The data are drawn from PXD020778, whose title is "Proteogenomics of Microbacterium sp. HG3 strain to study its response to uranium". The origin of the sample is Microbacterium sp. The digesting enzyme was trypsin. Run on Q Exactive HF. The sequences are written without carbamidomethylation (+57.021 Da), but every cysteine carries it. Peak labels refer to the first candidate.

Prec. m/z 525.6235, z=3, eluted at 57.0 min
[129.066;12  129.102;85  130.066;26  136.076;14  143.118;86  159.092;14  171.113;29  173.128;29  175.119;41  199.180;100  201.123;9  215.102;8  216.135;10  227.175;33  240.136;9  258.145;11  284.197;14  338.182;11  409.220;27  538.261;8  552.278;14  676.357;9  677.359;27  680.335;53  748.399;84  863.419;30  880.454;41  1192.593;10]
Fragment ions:
175.119  y1
338.182  y2
409.220  y3
538.261  y4
748.399  y6
863.419  y7
1192.593  y11
227.175  b2
284.197  b3
199.180  a2
143.118  internal LG-CO
171.113  internal LG
216.135  internal SK
136.076  Y immonium
Likeliest peptide: LLGVGGSKDPLEAYR
Match probability: 99%
Alternatives: n/a
Modified residues: none | Formula: C70H115N19O22 | Theoretical neutral mass: 1573.8464 Da | Mass error: +1.4 ppm | Matched intensity: 59% | Bond coverage: 9 of 14 | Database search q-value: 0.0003 | Neutral mass: 1573.849 Da | Order not shown by the fragments: G5-K8, P10-L11